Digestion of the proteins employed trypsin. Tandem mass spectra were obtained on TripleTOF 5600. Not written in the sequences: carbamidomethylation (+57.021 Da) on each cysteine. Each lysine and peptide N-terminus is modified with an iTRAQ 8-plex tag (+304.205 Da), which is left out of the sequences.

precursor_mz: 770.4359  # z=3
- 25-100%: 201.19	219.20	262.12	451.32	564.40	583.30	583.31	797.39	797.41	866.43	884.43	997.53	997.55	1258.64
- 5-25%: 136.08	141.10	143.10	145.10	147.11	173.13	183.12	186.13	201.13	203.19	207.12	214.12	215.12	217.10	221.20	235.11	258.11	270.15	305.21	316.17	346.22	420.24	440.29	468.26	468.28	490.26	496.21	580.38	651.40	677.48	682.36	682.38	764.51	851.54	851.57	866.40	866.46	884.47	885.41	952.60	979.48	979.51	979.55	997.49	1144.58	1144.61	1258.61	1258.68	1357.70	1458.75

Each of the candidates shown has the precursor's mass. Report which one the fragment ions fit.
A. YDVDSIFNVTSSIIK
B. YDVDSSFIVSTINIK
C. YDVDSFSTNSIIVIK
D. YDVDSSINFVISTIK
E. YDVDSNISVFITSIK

Option A: YDVDSIFNVTSSIIK. Series b and y, matched ions: 16 for A, 7 for B, 7 for C, 7 for D and 7 for E.

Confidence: 99%
Interpreted peaks: y1 at 451.32 | y2 at 564.40 | y3 at 677.48 | y4 at 764.51 | y5 at 851.54 | y6 at 952.60 | b1 at 468.28 | b2 at 583.30 | b3 at 682.38 | b4 at 797.39 | b5 at 884.43 | b6 at 997.53 | b7 at 1144.58 | b8 at 1258.64 | b9 at 1357.70 | b10 at 1458.75 | b5-H2O at 866.43 | b6-H2O at 979.51 | a1 at 440.29 | internal NV-CO at 186.13 | internal NV at 214.12 | imm(Y) at 136.08 | intact tag at 305.21